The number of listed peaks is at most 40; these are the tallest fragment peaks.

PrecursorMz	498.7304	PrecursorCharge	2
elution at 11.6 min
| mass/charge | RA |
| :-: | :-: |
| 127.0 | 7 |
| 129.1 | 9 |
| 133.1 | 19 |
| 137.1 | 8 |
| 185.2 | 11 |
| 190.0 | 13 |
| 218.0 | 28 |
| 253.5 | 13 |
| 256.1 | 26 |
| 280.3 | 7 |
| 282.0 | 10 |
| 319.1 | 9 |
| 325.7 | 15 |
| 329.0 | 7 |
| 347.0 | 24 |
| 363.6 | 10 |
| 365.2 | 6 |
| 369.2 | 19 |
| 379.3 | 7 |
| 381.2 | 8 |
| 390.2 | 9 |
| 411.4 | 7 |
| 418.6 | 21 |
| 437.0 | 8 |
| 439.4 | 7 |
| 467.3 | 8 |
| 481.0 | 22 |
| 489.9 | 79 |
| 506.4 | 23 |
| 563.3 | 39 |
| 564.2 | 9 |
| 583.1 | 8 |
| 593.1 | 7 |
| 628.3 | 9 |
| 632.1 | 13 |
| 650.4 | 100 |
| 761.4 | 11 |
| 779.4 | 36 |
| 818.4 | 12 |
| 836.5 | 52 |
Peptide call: C(cam)GESGHLAR(+10)
Probability correct: 99%
Modified residues: carbamidomethylation on C1 and a heavy SILAC label on R9; Intensity explained: 76%; Bonds covered: 8 of 8; Protein match: CCHC-type zinc finger nucleic acid binding protein (CNBP, P62633); Species: Homo sapiens; Neutral mass: 995.446 Da; Stretches of unproven order: none
Matched peaks: 133.1 a1; 185.2 y1; 190.0 a2; 218.0 b2; 256.1 y2; 319.1 a3; 325.7 y6 2+; 329.0 b3-H2O; 347.0 b3; 369.2 y3; 381.2 y7-H2O 2+; 390.2 y7 2+; 489.9 prec-H2O 2+; 506.4 y4; 563.3 y5; 564.2 y5 iso1; 628.3 b6; 650.4 y6; 761.4 y7-H2O; 779.4 y7; 818.4 y8-H2O; 836.5 y8

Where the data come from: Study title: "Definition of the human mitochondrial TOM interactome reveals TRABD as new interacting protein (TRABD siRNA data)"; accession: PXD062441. Source species: Homo sapiens. Sample details: strain: HEK293 Flp-In T-REx; material: whole cell lysate; medium: SILAC DMEM high glucose with 10% dialyzed FBS; time: 72 h after siRNA transfection; silac mix: TRABD siRNA versus non-targeting siRNA. The peptides result from digestion with trypsin. MS/MS on Orbitrap Ascend, fragmentation by HCD. Low-resolution MS/MS; allow 0.5 m/z on fragment masses.